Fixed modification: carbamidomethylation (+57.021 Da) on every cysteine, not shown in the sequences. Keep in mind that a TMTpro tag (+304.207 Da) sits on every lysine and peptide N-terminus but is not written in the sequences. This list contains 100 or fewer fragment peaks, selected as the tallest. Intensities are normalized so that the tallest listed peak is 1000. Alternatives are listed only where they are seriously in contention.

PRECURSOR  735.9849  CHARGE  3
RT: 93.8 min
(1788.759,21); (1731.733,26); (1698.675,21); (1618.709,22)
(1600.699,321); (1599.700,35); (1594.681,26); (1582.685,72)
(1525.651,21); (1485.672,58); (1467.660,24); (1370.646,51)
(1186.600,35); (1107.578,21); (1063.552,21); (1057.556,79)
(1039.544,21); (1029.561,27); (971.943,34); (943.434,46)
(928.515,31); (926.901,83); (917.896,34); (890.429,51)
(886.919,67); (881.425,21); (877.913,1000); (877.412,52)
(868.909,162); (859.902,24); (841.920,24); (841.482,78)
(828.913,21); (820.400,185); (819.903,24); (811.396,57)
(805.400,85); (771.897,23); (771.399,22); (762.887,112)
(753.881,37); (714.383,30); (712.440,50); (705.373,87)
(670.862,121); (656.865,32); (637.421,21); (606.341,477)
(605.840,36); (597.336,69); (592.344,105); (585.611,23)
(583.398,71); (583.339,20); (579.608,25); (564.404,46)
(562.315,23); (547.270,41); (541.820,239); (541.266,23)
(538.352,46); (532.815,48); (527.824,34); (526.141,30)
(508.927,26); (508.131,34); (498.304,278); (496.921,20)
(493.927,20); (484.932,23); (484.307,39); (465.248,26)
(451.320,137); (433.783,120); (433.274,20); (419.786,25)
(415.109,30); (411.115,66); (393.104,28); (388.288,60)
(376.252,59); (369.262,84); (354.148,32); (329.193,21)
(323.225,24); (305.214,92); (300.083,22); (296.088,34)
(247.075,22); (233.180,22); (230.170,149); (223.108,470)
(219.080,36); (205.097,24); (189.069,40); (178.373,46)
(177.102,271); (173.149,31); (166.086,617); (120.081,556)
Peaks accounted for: {"y1": 166.09, "y2": 223.11, "y3": 354.15, "b1++": 369.26, "b2++": 433.78, "b3++": 498.30, "b4++": 541.82, "b5++": 606.34, "b6++": 670.86, "b10++": 926.90, "y2-H2O": 205.10, "b4-H2O++": 532.82, "b5-H2O++": 597.34, "b7-H3PO4++": 705.37, "b8-H3PO4++": 762.89, "b9-H3PO4++": 820.40, "b10-H3PO4++": 877.91, "b10-H2O++": 917.90, "b11-H3PO4++": 943.43, "b12-H3PO4++": 971.94, "MG internal": 189.07, "DM-CO internal": 219.08, "DM internal": 247.08, "F immonium": 120.08, "cleaved tag": 305.21}
Hits: {"KEESEES(ph)DDDMGF": 0.98}
PTMs: phosphorylation on S7 | Theoretical neutral mass: 2204.9318 Da | Bonds covered: 9 of 12 | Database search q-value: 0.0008 | Measured neutral mass: 2204.933 Da | Order not shown by the fragments: S7-D10

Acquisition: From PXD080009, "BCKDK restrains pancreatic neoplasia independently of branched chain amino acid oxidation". Source organism: Mus musculus. Mouse pancreas tissue from a KRAS G12D PanIN model was analysed to study the role of BCKDK and BCKDH complex loss in pancreatic neoplasia. Phosphopeptides were enriched and quantified with TMT 16-plex labelling. The sample: material: pancreas tissue; extract: phosphopeptide enrichment (Fe-NTA). The protein sample was treated with trypsin for digestion. Run on Orbitrap Fusion Lumos, fragmented with HCD.